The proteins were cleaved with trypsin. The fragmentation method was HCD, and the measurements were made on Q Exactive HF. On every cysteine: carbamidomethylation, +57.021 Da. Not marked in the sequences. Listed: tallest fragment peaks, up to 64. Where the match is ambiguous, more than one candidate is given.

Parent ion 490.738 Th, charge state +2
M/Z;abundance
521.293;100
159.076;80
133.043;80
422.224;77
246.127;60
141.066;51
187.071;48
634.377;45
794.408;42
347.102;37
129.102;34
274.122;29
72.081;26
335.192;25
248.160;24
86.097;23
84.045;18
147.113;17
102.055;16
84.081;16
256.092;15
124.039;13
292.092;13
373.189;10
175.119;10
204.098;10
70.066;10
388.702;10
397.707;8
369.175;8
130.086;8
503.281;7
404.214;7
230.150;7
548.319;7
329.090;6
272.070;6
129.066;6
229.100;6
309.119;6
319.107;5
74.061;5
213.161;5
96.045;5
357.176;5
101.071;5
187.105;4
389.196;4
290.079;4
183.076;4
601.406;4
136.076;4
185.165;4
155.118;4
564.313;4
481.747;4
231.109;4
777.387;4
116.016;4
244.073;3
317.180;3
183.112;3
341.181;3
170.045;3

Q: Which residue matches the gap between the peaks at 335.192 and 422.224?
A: The distance between the peaks is 87.032, which fits the residue mass of serine (S), 87.032.

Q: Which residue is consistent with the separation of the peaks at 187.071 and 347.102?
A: The residue matching the gap of 160.031 is cysteine (C) with carbamidomethylation, residue mass 160.031.

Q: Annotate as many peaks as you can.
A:
m/z 147.11: y1
m/z 248.16: y2
m/z 335.19: y3
m/z 422.22: y4
m/z 521.29: y5
m/z 634.38: y6
m/z 794.41: y7
m/z 397.71: y7^2
m/z 187.07: b2
m/z 347.10: b3
m/z 129.10: y1-H2O
m/z 130.09: y1-NH3
m/z 230.15: y2-H2O
m/z 317.18: y3-H2O
m/z 404.21: y4-H2O
m/z 503.28: y5-H2O
m/z 777.39: y7-NH3
m/z 388.70: y7-H2O^2
m/z 389.20: y7-NH3^2
m/z 329.09: b3-H2O
m/z 159.08: a2
m/z 319.11: a3
m/z 185.17: int IV-CO
m/z 213.16: int IV
m/z 246.13: int CI-CO
m/z 272.07: int EC-H2O
m/z 274.12: int CI
m/z 290.08: int EC
m/z 373.19: int CIV
m/z 72.08: immonium V
m/z 74.06: immonium T
m/z 84.05: immonium E-H2O
m/z 84.08: immonium K-NH3
m/z 86.10: immonium L/I
m/z 102.06: immonium E
m/z 133.04: immonium C(cam)

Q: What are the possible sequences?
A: GECIVSSTK, probability 0.99